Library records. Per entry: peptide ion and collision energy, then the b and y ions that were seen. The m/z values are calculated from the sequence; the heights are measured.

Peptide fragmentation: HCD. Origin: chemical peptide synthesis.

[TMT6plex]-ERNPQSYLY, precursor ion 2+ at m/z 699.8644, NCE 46
(182.0812,38) = y1
(295.1652,12) = y2
(359.2128,65) = b1
(363.7084,38) = b4^2+
(427.7377,100) = b5^2+
(471.2538,58) = b6^2+
(515.3139,65) = b2
(552.7854,8) = b7^2+
(629.3568,35) = b3
(726.4096,31) = b4
(854.4682,19) = b5
(941.5002,19) = b6
(1040.5160,4) = y8

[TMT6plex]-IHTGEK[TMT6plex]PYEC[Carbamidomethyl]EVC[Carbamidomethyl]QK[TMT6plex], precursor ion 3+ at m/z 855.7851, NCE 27
(343.2543,50) = b1
(562.8450,100) = b6^2+
(757.4244,50) = b9^2+
(1112.0505,100) = y14^2+

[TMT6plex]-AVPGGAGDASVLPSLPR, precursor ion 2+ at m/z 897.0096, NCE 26
(301.2073,30) = b1
(400.2757,100) = b2
(569.3406,10) = y5
(682.4086,5) = b6
(697.3754,10) = y15^2+
(746.9095,5) = y16^2+
(854.4570,15) = b8
(939.5622,15) = y9
(1393.7434,45) = y15

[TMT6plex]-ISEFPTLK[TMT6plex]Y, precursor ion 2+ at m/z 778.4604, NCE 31
(343.2543,63) = b1
(425.7654,2) = y5^2+
(430.2863,21) = b2
(499.2996,1) = y6^2+
(539.3391,34) = y2
(559.3289,81) = b3
(652.4232,15) = y3
(687.9235,92) = b8^2+
(706.3973,74) = b4
(753.4708,8) = y4
(803.4501,3) = b5
(850.5236,100) = y5
(904.4977,12) = b6
(997.5920,36) = y6
(1017.5818,12) = b7
(1126.6345,11) = y7
(1213.6666,55) = y8

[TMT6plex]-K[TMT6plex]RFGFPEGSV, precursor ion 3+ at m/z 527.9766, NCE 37
(118.0863,59) = y1
(205.1183,61) = y2
(262.1397,4) = y3
(294.2177,2) = b1^2+
(372.2682,6) = b2^2+
(474.3132,12) = b4^2+
(488.2351,8) = y5
(547.8474,52) = b5^2+
(596.3738,9) = b6^2+
(660.8951,93) = b7^2+
(689.4058,100) = b8^2+
(732.9218,34) = b9^2+

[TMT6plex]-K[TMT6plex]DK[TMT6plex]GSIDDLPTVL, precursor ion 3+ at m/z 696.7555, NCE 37
(132.1019,2) = y1
(231.1703,6) = y2
(351.7312,3) = b2^2+
(429.2708,3) = y4
(530.3601,1) = b3^2+
(558.8708,1) = b4^2+
(587.4281,1) = b1
(602.3868,2) = b5^2+
(658.9289,2) = b6^2+
(702.4550,6) = b2
(716.4424,15) = b7^2+
(773.9558,100) = b8^2+
(830.4979,24) = b9^2+
(879.0242,2) = b10^2+
(929.5481,3) = b11^2+

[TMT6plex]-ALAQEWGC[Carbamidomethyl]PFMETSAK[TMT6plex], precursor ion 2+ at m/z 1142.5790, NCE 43
(301.2073,100) = b1
(376.2757,34) = y1
(414.2914,79) = b2
(447.3128,18) = y2
(485.3285,59) = b3
(534.3448,20) = y3
(613.3871,48) = b4
(635.3926,20) = y4
(742.4297,45) = b5
(764.4351,10) = y5
(895.4756,6) = y6
(928.5090,7) = b6
(985.5305,8) = b7
(1042.5441,2) = y7
(1139.5968,11) = y8
(1145.5610,7) = b8
(1299.6274,2) = y9
(1356.6489,3) = y10

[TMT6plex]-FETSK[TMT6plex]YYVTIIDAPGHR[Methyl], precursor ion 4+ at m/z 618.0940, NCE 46
(163.6004,1) = y2^2+
(189.1346,43) = y1
(240.6375,16) = y4^2+
(276.1561,1) = y5^2+
(326.1935,5) = y2
(377.2386,14) = b1
(383.2150,18) = y3
(480.2677,46) = y4
(506.2812,18) = b2
(526.3130,100) = b5^2+
(551.3049,49) = y5
(607.3289,16) = b3
(607.8447,84) = b6^2+
(666.3318,27) = y6
(689.3764,65) = b7^2+
(694.3609,5) = b4
(738.9106,23) = b8^2+
(779.4158,12) = y7
(789.4344,11) = b9^2+
(892.4999,2) = y8
(993.5476,2) = y9
(1072.5876,1) = b15^2+

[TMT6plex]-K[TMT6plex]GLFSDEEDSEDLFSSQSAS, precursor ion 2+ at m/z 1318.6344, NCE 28
(264.1190,3) = y3
(392.1776,10) = y4
(479.2096,7) = y5
(566.2416,11) = y6
(587.4281,17) = b1
(644.4496,4) = b2
(713.3101,18) = y7
(757.5336,10) = b3
(783.9062,4) = b10^2+
(826.3941,13) = y8
(848.4276,13) = b11^2+
(904.6021,13) = b4
(905.9410,100) = b12^2+
(941.4211,2) = y9
(962.4830,83) = b13^2+
(991.6341,5) = b5
(1036.0172,98) = b14^2+
(1079.5332,49) = b15^2+
(1106.6610,38) = b6
(1123.0493,26) = b16^2+
(1157.4957,10) = y11
(1187.0785,66) = b17^2+
(1230.5946,56) = b18^2+
(1235.7036,8) = b7
(1266.1132,63) = b19^2+
(1272.5226,2) = y12
(1364.7462,9) = b8
(1479.7732,24) = b9
(1530.6078,3) = y14
(1566.8052,3) = b10
(1695.8478,4) = b11
(1810.8748,5) = b12
(1923.9587,6) = b13

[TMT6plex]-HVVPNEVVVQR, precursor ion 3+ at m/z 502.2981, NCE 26
(175.1190,2) = y1
(233.6524,4) = b2^2+
(251.1608,1) = y4^2+
(283.1866,9) = b3^2+
(303.1775,4) = y2
(331.7130,1) = b4^2+
(367.2291,8) = b1
(388.7345,3) = b5^2+
(402.2459,14) = y3
(453.2558,22) = b6^2+
(466.2975,34) = b2
(470.7642,100) = y8^2+
(501.3144,38) = y4
(502.7899,6) = b7^2+
(520.2984,2) = y9^2+
(552.3242,1) = b8^2+
(565.3660,100) = b3
(600.3828,18) = y5
(729.4254,14) = y6
(776.4617,2) = b5
(843.4683,13) = y7
(905.5042,5) = b6
(940.5211,21) = y8

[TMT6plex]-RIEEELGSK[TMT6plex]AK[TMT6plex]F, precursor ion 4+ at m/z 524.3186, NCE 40
(166.0863,9) = y1
(250.1813,19) = b2^2+
(314.7026,10) = b3^2+
(379.2239,33) = b4^2+
(443.7452,43) = b5^2+
(476.3232,16) = y4^2+
(500.2873,8) = b6^2+
(500.9644,4) = b9^3+
(519.8392,25) = y5^2+
(523.3442,27) = y2
(524.6434,23) = b10^3+
(528.7980,9) = b7^2+
(548.3500,100) = y6^2+
(594.3813,32) = y3
(604.8920,58) = y7^2+
(669.4133,23) = y8^2+
(733.9346,9) = y9^2+
(786.4615,7) = b10^2+
(798.4559,9) = y10^2+
(854.9979,5) = y11^2+
(886.4832,8) = b5
(1056.5887,3) = b7

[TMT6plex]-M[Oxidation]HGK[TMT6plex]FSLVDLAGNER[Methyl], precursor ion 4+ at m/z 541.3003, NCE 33
(189.1346,11) = y1
(257.6359,2) = b2^2+
(280.6430,4) = y5^2+
(286.1466,2) = b3^2+
(310.1862,4) = b4^3+
(318.1772,3) = y2
(337.1850,3) = y6^2+
(359.2090,8) = b5^3+
(377.2056,2) = b1
(388.2196,16) = b6^3+
(425.9143,17) = b7^3+
(432.2201,7) = y3
(458.9371,9) = b8^3+
(464.7756,4) = b4^2+
(489.2416,77) = y4
(497.2794,100) = b9^3+
(534.9741,7) = b10^3+
(538.3098,3) = b5^2+
(560.2787,75) = y5
(581.8258,12) = b6^2+
(638.3679,29) = b7^2+
(673.3628,23) = y6
(687.9020,9) = b8^2+
(745.4155,63) = b9^2+
(788.3897,42) = y7
(801.9575,10) = b10^2+
(887.4581,7) = y8